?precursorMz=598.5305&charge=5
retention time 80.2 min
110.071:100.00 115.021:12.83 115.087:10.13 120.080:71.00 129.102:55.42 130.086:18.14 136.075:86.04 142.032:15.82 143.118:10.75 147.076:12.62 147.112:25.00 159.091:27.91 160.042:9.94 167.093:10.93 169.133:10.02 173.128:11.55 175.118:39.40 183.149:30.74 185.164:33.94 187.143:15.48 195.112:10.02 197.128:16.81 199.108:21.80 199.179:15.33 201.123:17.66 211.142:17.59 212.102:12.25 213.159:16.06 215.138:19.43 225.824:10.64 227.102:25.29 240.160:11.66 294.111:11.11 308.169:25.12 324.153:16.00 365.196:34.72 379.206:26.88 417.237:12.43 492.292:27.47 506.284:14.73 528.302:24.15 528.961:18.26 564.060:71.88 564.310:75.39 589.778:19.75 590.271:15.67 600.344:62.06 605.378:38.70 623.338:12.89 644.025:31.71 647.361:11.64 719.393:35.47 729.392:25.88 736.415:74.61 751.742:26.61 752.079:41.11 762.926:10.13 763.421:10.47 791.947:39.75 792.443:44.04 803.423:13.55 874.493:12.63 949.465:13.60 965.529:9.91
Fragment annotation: 110.071: imm. H | 736.415: b6 | 129.102: y1-H2O | 752.079: y20+++ 13C | 605.378: b5 | 719.393: y19+++ | 365.196: y6++ | 644.025: y17+++ | 492.292: b4 | 379.206: b3 | 751.742: y20+++ | 729.392: y6 | 308.169: b2 | 147.112: y1 | 130.086: y1-NH3 | 324.153: int PPE | 417.237: b7++ | 143.118: a1 | 965.529: y17++
Call: (cam)-LHALLMPPEPIIINHVISVDPNDQKK (0.20); else LH(cam)ALLMPPEPIIINHVISVDPNDQKK (0.15)
These differ only in where the modification sits.

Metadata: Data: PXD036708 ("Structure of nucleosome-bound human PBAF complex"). The sample was taken from Homo sapiens. Sample details: strain: Expi293F; material: purified recombinant PBAF complex bound to acetylated nucleosome; treatment: DSS cross-linking with ADP-BeF3. Enzymatic digestion was performed using trypsin. Acquisition: HCD on Q Exactive.